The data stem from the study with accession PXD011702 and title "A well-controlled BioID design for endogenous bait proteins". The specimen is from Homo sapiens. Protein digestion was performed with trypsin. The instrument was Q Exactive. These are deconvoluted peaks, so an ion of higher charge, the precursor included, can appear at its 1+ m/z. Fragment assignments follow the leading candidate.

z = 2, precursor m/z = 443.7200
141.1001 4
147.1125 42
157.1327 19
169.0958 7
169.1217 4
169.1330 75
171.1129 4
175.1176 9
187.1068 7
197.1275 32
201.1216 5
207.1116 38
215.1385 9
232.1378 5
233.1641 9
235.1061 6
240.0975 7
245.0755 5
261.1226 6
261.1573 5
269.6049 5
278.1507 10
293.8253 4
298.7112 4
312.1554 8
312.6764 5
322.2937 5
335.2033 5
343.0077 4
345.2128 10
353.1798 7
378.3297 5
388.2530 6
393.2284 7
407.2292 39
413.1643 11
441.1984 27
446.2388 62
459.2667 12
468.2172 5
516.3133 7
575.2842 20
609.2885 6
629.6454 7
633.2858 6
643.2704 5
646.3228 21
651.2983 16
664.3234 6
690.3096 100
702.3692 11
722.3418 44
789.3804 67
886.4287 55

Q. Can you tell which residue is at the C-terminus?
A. It is lysine (K).

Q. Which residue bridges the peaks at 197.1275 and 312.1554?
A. The residue mass of aspartate (D) is 115.0269, which matches the gap of 115.0279.

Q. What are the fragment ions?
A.
147.1125	y1+
169.0958	internal PA
169.1330	a2+
197.1275	b2+
245.0755	internal DE
261.1226	y2-NH3+
278.1507	y2+
312.1554	b3+
413.1643	internal DEPA
441.1984	b4+
446.2388	y4+
575.2842	y5+
609.2885	b6+
690.3096	y6+
789.3804	y7+
886.4287	parent+

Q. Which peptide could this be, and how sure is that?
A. PVDEPAMK
Confidence in the match: high

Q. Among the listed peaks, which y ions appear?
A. y1, y2, y4, y5, y6 and y7.

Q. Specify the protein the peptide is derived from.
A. Mediator of RNA polymerase II transcription subunit 16 (MED16, Q9Y2X0), residues 413 to 420.